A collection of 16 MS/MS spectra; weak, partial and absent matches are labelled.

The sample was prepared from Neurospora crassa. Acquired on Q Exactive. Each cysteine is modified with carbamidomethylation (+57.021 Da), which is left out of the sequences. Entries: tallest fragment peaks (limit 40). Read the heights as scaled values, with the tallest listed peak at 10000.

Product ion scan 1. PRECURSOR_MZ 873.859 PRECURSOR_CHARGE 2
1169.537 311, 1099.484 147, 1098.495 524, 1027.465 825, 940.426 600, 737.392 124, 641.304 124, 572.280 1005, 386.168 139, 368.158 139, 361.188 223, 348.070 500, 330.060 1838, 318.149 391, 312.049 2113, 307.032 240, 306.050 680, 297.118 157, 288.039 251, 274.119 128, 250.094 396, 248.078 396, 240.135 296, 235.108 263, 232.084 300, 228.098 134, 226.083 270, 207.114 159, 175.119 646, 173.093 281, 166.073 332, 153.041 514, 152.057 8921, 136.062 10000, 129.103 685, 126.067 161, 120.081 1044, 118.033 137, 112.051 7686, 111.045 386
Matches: no confident match

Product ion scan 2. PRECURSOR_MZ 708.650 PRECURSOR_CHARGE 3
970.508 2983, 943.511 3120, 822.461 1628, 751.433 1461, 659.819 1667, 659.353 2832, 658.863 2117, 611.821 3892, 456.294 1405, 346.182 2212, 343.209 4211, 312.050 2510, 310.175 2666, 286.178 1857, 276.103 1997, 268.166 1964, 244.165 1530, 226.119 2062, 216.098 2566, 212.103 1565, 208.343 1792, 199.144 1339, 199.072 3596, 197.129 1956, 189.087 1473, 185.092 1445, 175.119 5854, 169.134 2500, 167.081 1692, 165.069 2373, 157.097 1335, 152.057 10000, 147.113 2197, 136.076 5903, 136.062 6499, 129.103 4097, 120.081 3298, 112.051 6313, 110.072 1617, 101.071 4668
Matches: none found

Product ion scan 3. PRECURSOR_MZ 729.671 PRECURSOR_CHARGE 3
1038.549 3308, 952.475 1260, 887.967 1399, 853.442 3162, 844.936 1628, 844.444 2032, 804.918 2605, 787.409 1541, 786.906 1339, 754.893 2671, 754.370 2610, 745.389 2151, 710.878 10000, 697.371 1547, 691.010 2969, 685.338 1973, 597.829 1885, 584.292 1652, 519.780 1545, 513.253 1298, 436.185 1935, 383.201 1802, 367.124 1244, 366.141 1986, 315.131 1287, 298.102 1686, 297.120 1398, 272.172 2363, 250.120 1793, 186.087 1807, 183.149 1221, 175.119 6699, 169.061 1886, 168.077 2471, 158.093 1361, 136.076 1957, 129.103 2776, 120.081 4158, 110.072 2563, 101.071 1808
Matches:
#1 QGES[Phospho]PTSPERPPFLASNHR (confidence 95%)
Modifications: phosphorylation on S4 | Backbone bonds with an ion: 12 of 18
Assignments: y12++ = 710.878, y1 = 175.119, immonium F = 120.081, y9 = 1038.549, y15++ = 853.442, y14++ = 804.918, immonium H = 110.072, b2-H2O = 168.077, y13-H2O++ = 745.389, y7 = 844.444, b2-NH3 = 169.061, y10++ = 597.829, a1 = 101.071, b2 = 186.087, internal PER = 383.201, b3-NH3 = 298.102, y5 = 584.292, y15-NH3++ = 844.936, y6 = 697.371, y9++ = 519.780, b3-H2O = 297.120, a2 = 158.093, y4 = 513.253, b3 = 315.131, y17-H3PO4++ = 952.475

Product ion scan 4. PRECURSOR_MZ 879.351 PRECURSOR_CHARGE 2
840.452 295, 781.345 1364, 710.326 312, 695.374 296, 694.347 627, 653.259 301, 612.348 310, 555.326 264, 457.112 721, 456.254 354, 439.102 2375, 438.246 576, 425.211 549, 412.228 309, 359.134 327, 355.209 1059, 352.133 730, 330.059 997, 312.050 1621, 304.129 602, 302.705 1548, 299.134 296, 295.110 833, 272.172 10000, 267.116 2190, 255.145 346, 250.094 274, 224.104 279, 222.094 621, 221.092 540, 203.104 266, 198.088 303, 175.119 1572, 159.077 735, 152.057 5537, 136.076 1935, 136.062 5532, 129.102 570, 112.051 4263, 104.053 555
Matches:
#1 MYGTGT[Phospho]GAQTGVTT[Phospho]PR (confidence 50%)
#2 MYGT[Phospho]GTGAQTGVTT[Phospho]PR (confidence 35%)
#3 MYGTGTGAQT[Phospho]GVTT[Phospho]PR (confidence 10%)
These differ only in where the modification sits.
Assignments under the best match: y2 = 272.172, a2 = 267.116, immonium Y = 136.076, y1 = 175.119, y3-H3PO4 = 355.209, b2 = 295.110, b3 = 352.133, immonium M = 104.053, y4-H3PO4 = 456.254, y2-NH3 = 255.145, y6 = 710.326, y6-H3PO4 = 612.348, y12++ = 653.259, y5-H3PO4 = 555.326

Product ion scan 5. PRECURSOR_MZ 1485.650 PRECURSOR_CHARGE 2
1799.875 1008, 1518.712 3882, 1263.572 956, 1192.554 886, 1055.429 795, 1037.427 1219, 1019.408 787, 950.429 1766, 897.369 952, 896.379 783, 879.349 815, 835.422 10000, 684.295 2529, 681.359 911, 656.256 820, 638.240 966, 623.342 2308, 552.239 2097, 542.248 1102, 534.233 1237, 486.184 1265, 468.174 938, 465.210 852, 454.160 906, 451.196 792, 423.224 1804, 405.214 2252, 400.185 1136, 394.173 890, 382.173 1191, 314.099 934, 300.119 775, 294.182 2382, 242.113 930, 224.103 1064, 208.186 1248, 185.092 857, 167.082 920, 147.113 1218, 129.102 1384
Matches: none found

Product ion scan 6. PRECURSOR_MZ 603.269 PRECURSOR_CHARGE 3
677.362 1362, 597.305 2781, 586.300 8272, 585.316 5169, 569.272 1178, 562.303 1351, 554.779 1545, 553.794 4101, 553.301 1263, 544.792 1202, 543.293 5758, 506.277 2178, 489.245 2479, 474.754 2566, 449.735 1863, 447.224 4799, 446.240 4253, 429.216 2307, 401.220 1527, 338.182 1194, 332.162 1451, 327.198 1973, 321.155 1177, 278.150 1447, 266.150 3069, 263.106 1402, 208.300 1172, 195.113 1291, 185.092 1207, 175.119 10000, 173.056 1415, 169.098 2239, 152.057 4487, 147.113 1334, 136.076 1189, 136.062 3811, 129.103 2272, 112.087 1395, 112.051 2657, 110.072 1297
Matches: no confident match

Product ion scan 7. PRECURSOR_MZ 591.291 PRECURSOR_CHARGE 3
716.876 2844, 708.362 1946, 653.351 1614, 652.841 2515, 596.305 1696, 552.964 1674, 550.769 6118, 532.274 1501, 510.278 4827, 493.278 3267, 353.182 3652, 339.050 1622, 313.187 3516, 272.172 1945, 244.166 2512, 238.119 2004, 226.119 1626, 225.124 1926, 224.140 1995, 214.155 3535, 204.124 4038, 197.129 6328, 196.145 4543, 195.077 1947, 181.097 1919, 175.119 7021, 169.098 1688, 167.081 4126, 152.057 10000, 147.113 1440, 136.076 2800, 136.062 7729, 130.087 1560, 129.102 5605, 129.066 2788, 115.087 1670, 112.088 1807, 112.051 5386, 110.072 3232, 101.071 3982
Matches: unknown

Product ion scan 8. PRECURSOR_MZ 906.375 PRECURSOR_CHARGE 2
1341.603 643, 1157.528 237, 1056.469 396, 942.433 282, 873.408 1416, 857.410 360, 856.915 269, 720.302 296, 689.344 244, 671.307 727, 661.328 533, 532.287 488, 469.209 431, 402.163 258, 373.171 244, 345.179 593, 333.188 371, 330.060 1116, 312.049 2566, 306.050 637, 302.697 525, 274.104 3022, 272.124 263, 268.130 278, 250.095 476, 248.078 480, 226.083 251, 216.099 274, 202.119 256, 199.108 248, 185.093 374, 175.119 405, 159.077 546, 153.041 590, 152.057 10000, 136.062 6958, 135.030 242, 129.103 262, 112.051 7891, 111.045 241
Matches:
#1 TGDVPSTNS[Phospho]PDEAQASR (confidence 98%)
Modifications: phosphorylation on S9 | Backbone bonds with an ion: 8 of 16
Assignments: b3 = 274.104, y8 = 873.408, y13-H3PO4++ = 671.307, y13-H3PO4 = 1341.603, a4 = 345.179, b2 = 159.077, y6 = 661.328, y5 = 532.287, y1 = 175.119, y10-H3PO4 = 1056.469, y3 = 333.188, y13++ = 720.302, y9-H3PO4 = 942.433, internal GDV = 272.124, b4 = 373.171, y11-H3PO4 = 1157.528

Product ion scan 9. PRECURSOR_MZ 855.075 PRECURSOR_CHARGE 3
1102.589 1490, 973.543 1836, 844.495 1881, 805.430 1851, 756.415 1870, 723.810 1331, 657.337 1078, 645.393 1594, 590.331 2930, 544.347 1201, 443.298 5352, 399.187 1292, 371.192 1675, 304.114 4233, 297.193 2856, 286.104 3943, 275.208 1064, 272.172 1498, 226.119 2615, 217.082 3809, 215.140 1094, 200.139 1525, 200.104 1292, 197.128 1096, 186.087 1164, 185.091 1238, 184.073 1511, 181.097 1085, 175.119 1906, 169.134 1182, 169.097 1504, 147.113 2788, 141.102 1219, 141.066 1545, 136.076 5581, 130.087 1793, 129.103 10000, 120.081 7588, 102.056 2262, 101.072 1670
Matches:
#1 TDSLPTPKDEPS[Phospho]LEEAQTTPAKK (confidence 55%)
#2 TDSLPT[Phospho]PKDEPSLEEAQTTPAKK (confidence 35%)
These differ only in where the modification sits.
Assignments under the best match: y1-H2O = 129.103, y4 = 443.298, b3 = 304.114, b3-H2O = 286.104, b2 = 217.082, internal PAK = 297.193, y1 = 147.113, immonium E = 102.056, y8 = 844.495, y9 = 973.543, y1-NH3 = 130.087, internal TTPA = 371.192, immonium Q = 101.072, y6 = 645.393, b4-H2O = 399.187, y5 = 544.347, y2 = 275.208

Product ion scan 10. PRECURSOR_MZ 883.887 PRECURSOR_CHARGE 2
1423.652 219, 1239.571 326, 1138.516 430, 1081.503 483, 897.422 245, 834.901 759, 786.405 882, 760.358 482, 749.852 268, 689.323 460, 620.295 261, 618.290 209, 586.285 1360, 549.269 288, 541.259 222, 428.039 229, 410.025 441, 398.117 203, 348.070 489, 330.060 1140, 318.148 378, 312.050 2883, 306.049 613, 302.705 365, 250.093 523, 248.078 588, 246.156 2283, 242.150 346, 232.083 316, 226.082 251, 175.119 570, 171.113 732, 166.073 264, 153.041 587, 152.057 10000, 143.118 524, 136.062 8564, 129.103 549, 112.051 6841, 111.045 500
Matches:
#1 AVASTTGPSHAAS[Phospho]TSDAR (confidence 98%)
Modifications: phosphorylation on S13 | Backbone bonds with an ion: 5 of 17
Assignments: y2 = 246.156, parent-H3PO4++ = 834.901, b2 = 171.113, y1 = 175.119, a2 = 143.118, y11-H3PO4 = 1081.503, y8-H3PO4 = 760.358, y7-H3PO4 = 689.323, y12-H3PO4 = 1138.516, b3 = 242.150, y13-H3PO4 = 1239.571, y5 = 549.269, y16-H3PO4++ = 749.852, y13-H3PO4++ = 620.295, y9-H3PO4 = 897.422, y11-H3PO4++ = 541.259, b16-H3PO4 = 1423.652, y6-H3PO4 = 618.290

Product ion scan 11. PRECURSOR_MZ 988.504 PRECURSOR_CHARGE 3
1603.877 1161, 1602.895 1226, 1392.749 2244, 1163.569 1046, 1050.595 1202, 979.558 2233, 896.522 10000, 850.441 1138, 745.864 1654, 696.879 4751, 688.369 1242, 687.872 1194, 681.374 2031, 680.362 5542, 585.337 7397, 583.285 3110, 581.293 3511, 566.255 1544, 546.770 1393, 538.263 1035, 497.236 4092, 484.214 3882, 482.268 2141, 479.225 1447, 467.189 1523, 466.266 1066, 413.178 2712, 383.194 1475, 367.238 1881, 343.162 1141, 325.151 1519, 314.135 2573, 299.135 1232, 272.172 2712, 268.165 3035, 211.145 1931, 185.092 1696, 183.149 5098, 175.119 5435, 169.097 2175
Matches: unassigned

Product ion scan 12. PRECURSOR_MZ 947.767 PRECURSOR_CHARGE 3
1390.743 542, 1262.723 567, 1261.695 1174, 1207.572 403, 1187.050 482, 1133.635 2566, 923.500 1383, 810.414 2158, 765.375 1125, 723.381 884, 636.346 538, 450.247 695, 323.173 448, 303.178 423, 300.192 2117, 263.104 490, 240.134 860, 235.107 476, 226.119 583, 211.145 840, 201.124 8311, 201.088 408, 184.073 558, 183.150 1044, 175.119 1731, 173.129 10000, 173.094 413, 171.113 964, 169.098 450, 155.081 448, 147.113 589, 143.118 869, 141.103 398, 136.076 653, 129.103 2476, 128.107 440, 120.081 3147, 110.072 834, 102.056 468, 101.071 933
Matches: unidentified

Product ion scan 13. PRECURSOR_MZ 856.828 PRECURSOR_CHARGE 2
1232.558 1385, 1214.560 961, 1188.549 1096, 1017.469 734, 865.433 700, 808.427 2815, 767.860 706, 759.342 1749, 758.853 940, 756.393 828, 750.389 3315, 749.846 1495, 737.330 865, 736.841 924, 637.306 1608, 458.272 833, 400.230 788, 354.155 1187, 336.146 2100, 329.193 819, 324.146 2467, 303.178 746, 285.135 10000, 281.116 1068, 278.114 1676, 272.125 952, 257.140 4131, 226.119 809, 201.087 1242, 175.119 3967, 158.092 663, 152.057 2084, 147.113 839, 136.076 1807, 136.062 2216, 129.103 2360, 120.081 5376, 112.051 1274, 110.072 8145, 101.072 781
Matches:
#1 HFS[Phospho]QTS[Phospho]DLGNYQR (confidence 55%)
#2 HFS[Phospho]QT[Phospho]SDLGNYQR (confidence 30%)
#3 HFSQT[Phospho]S[Phospho]DLGNYQR (confidence 15%)
These differ only in where the modification sits.
Assignments under the best match: b2 = 285.135, immonium H = 110.072, immonium F = 120.081, a2 = 257.140, y1 = 175.119, y6 = 750.389, immonium Y = 136.076, internal NY = 278.114, y5 = 637.306, b3-H3PO4 = 354.155, immonium Q = 101.072, y2 = 303.178, y1-NH3 = 158.092

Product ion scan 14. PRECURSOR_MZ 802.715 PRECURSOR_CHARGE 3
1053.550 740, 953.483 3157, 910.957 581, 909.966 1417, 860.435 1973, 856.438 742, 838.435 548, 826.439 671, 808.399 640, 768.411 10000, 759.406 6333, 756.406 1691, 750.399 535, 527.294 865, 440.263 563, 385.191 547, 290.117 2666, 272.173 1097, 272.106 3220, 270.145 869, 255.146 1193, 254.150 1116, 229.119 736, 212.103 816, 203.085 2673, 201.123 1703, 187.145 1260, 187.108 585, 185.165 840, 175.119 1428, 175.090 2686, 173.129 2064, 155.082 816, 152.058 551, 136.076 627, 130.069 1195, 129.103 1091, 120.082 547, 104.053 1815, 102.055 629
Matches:
#1 MASLSVS[Phospho]DPNLAQRPMTSPAPR (confidence 50%)
#2 MASLSVSDPNLAQRPMT[Phospho]SPAPR (confidence 40%)
#3 MASLSVSDPNLAQRPMTS[Phospho]PAPR (confidence 5%)
These differ only in where the modification sits.
Assignments under the best match: y14++ = 768.411, b3-H2O = 272.106, y18-H3PO4++ = 953.483, a2 = 175.090, b2 = 203.085, b3 = 290.117, internal SL-CO = 173.129, y16-H3PO4++ = 860.435, immonium M = 104.053, internal SL = 201.123, y1 = 175.119, y17-H3PO4++ = 909.966, y2-NH3 = 255.146, y2 = 272.173, y5 = 527.294, internal PN = 212.103, y8 = 856.438, y20-H3PO4++ = 1053.550, internal SV = 187.108, y4 = 440.263, y8-H2O = 838.435, b4-H2O = 385.191

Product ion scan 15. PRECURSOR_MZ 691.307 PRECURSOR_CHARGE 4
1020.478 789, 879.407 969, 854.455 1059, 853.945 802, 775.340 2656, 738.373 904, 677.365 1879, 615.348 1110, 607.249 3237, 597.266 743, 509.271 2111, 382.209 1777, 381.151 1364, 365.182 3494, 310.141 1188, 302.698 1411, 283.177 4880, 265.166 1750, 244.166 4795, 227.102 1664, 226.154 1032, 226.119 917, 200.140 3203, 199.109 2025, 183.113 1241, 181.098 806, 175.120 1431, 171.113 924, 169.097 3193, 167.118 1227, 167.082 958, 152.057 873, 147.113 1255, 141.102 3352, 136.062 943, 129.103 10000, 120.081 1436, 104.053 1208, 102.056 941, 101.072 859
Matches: none found

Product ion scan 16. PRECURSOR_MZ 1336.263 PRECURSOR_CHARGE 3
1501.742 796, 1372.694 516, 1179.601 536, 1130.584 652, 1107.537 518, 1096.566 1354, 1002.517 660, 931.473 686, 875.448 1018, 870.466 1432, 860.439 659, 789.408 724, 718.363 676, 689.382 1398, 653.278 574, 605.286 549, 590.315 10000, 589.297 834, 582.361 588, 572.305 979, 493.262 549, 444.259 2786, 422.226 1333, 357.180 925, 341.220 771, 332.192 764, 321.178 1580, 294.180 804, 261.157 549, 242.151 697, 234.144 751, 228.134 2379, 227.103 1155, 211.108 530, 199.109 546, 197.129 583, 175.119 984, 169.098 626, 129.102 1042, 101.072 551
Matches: unknown